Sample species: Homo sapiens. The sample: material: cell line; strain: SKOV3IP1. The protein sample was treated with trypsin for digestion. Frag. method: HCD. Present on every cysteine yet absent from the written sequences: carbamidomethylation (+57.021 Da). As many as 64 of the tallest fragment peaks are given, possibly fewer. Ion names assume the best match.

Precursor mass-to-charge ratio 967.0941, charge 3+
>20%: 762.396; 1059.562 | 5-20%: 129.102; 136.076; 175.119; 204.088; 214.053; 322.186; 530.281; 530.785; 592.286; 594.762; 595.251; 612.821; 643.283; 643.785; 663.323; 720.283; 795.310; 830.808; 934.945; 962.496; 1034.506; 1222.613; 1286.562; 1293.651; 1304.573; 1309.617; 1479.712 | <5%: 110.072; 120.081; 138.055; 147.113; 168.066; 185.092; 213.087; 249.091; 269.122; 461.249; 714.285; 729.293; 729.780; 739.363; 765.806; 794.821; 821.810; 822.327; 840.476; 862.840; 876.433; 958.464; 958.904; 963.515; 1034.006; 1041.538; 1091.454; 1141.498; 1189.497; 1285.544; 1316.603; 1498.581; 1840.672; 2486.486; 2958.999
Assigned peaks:
y1 175.12
y4 461.25
y5 592.29
y6 663.32
y7 762.40
y9 962.50
y10 1059.56
y10++ 530.28
y11 1222.61
y12 1293.65
b2 249.09
y10-H2O 1041.54
b2-CH4SO 185.09
b14-H2O++ 729.29
b14-NH3++ 729.78
b15-H2O++ 794.82
b15-NH3++ 795.31
b16-NH3++ 830.81
immonium H 110.07
immonium Y 136.08
y10++ 13C 530.79
Peptide: TM(ox)NNSAENHTANSSMAYPSLVAMASQR
Estimated probability: 0.85
Other candidates: TMNNSAENHTANSSM(ox)AYPSLVAMASQR [0.05]
These differ only in where the modification sits.
Modifications: oxidation on M2 | Calculated monoisotopic mass: 2898.2695 Da | Precursor error: -3.1 ppm | Share of listed intensity explained: 52% | Backbone bonds with an ion: 10 of 26 | Protein's organism: Homo sapiens | Measured neutral mass: 2898.260 Da